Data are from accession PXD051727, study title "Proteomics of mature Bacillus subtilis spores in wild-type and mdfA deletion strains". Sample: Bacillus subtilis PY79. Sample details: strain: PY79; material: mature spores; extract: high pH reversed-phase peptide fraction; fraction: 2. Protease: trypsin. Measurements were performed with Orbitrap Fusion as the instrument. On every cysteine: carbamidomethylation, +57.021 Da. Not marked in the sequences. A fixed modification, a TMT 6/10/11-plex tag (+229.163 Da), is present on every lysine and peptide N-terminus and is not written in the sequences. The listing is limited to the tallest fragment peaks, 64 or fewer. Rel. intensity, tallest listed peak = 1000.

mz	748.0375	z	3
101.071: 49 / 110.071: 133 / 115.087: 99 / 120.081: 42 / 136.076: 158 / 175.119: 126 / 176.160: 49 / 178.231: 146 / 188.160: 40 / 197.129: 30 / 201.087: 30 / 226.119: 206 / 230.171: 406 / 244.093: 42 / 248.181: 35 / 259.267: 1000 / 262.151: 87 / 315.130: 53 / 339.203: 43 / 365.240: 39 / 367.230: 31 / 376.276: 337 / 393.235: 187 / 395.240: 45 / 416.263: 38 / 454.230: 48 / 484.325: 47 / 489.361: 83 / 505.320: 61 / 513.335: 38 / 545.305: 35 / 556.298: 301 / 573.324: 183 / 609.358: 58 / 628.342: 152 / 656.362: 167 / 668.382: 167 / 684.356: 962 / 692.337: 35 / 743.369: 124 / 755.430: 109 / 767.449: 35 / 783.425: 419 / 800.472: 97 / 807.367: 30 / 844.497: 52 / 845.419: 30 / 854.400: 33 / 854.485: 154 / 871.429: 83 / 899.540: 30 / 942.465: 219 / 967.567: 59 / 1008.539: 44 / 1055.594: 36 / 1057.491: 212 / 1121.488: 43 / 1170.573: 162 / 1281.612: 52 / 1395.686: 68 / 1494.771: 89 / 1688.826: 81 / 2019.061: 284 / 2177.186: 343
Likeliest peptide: YYQVPQLDAQDM[Oxidation]EQLR
Confidence: 0.99
Other candidates: none in contention
Mods: oxidation on M12
Monoisotopic mass: 2241.0939 Da
Explained intensity: 50%
Cleavages seen: 11 of 15
Neutral mass: 2241.091 Da
Cleavage: one end was not made by the enzyme
Annotated peaks:
101.071: 49 <Q immonium> / 110.071: 133 <n/a> / 115.087: 99 <n/a> / 120.081: 42 <n/a> / 136.076: 158 <Y immonium> / 175.119: 126 <y1> / 176.160: 49 <n/a> / 178.231: 146 <n/a> / 188.160: 40 <n/a> / 197.129: 30 <n/a> / 201.087: 30 <n/a> / 226.119: 206 <n/a> / 230.171: 406 <intact tag> / 244.093: 42 <n/a> / 248.181: 35 <n/a> / 259.267: 1000 <n/a> / 262.151: 87 <n/a> / 315.130: 53 <internal DAQ> / 339.203: 43 <internal PQL> / 365.240: 39 <a1> / 367.230: 31 <n/a> / 376.276: 337 <n/a> / 393.235: 187 <b1> / 395.240: 45 <n/a> / 416.263: 38 <y3> / 454.230: 48 <internal PQLD> / 484.325: 47 <n/a> / 489.361: 83 <n/a> / 505.320: 61 <n/a> / 513.335: 38 <n/a> / 545.305: 35 <y4> / 556.298: 301 <b2> / 573.324: 183 <n/a> / 609.358: 58 <n/a> / 628.342: 152 <y5-CH4SO> / 656.362: 167 <a3> / 668.382: 167 <n/a> / 684.356: 962 <b3> / 692.337: 35 <y5> / 743.369: 124 <y6-CH4SO> / 755.430: 109 <a4> / 767.449: 35 <n/a> / 783.425: 419 <b4> / 800.472: 97 <n/a> / 807.367: 30 <y6> / 844.497: 52 <n/a> / 845.419: 30 <n/a> / 854.400: 33 <n/a> / 854.485: 154 <n/a> / 871.429: 83 <y7-CH4SO> / 899.540: 30 <n/a> / 942.465: 219 <y8-CH4SO> / 967.567: 59 <n/a> / 1008.539: 44 <b6> / 1055.594: 36 <n/a> / 1057.491: 212 <y9-CH4SO> / 1121.488: 43 <y9> / 1170.573: 162 <y10-CH4SO> / 1281.612: 52 <n/a> / 1395.686: 68 <y12-CH4SO> / 1494.771: 89 <n/a> / 1688.826: 81 <n/a> / 2019.061: 284 <n/a> / 2177.186: 343 <n/a>